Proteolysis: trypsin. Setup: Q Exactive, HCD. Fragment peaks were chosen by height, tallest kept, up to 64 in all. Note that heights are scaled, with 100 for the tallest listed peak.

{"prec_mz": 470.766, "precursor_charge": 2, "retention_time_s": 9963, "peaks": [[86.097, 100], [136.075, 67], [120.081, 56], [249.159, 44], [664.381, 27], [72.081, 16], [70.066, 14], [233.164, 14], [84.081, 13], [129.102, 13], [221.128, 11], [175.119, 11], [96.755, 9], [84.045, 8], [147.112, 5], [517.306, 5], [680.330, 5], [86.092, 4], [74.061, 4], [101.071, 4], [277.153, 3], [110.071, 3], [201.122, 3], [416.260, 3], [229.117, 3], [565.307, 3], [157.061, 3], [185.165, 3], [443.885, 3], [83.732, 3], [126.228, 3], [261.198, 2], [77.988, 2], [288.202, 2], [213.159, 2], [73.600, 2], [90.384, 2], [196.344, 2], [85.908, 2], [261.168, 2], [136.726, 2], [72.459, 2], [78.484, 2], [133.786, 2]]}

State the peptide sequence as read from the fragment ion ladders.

Given a precursor m/z of 470.766 and a charge of 2+, the neutral mass equals 939.517 Da.

Here is the y series, read from the C-terminus and starting from water plus a proton (19.018):
y1 175.119: +156.101 = R
y2 288.202: +113.083 = L/I
y3 416.260: +128.058 = Q
y4 517.306: +101.046 = T
y5 664.381: +147.075 = F
Remaining mass between the last y ion and MH+: 276.14 = a gap that could be L/I + Y

So far the sequence reads (276.14 Da)FTQLR, with masses in place of the unread parts. Leu and Ile weigh the same, so both are written L.

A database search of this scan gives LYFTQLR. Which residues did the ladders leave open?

276.14 Da is LY, whose residues add up to 276.147.
Total: 939.518 Da calculated, 939.517 Da from the precursor.

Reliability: 0.95
Labelled peaks:
- 74.061: imm. T
- 84.045: imm. Q-NH3
- 86.097: imm. L/I
- 101.071: imm. Q
- 120.081: imm. F
- 136.075: imm. Y
- 175.119: y1
- 249.159: a2
- 277.153: b2
- 288.202: y2
- 416.260: y3
- 517.306: y4
- 664.381: y5